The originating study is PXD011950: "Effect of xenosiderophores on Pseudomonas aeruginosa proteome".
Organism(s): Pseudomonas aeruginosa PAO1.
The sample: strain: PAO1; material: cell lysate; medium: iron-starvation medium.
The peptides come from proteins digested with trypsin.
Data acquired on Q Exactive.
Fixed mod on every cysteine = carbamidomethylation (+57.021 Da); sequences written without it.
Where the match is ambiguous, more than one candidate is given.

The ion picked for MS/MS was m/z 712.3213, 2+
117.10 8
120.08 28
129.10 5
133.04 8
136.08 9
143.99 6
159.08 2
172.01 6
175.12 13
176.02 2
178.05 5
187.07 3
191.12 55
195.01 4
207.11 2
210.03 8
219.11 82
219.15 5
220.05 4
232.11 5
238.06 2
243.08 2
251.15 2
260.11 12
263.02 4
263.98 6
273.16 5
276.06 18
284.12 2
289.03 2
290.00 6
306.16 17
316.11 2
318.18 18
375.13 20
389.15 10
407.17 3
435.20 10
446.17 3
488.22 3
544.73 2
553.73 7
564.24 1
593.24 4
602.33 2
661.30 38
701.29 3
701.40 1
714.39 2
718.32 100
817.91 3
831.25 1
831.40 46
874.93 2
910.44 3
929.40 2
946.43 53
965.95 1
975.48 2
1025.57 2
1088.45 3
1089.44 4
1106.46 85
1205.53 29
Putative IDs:
1. AFVCDLGPEEMR	almost certain
PTMs: only the fixed ones
Calculated mass: 1422.6272 Da
Error: +0.6 ppm
Share of listed intensity explained: 85%
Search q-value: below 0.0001
Protein: Glutamine--tRNA ligase (glnS, Q9I2U8)
Protein positions: 121-132
Taxon: Pseudomonas aeruginosa
Ions assigned:
117.10 8 ?
120.08 28 imm F
129.10 5 ?
133.04 8 imm C(cam)
136.08 9 ?
143.99 6 ?
159.08 2 ?
172.01 6 ?
175.12 13 y1
176.02 2 ?
178.05 5 ?
187.07 3 ?
191.12 55 a2
195.01 4 ?
207.11 2 ?
210.03 8 ?
219.11 82 b2
219.15 5 ?
220.05 4 ?
232.11 5 int. VC-CO
238.06 2 ?
243.08 2 ?
251.15 2 ?
260.11 12 int. VC
263.02 4 ?
263.98 6 ?
273.16 5 ?
276.06 18 int. CD
284.12 2 int. GPE
289.03 2 ?
290.00 6 ?
306.16 17 y2
316.11 2 ?
318.18 18 b3
375.13 20 int. VCD
389.15 10 int. CDL
407.17 3 int. FVC
435.20 10 y3
446.17 3 int. CDLG
488.22 3 int. VCDL
544.73 2 y9-H2O 2+
553.73 7 y9 2+
564.24 1 y4
593.24 4 b5
602.33 2 ?
661.30 38 y5
701.29 3 y6-NH3
701.40 1 ?
714.39 2 ?
718.32 100 y6
817.91 3 ?
831.25 1 ?
831.40 46 y7
874.93 2 ?
910.44 3 ?
929.40 2 y8-NH3
946.43 53 y8
965.95 1 ?
975.48 2 ?
1025.57 2 ?
1088.45 3 y9-H2O
1089.44 4 y9-NH3
1106.46 85 y9
1205.53 29 y10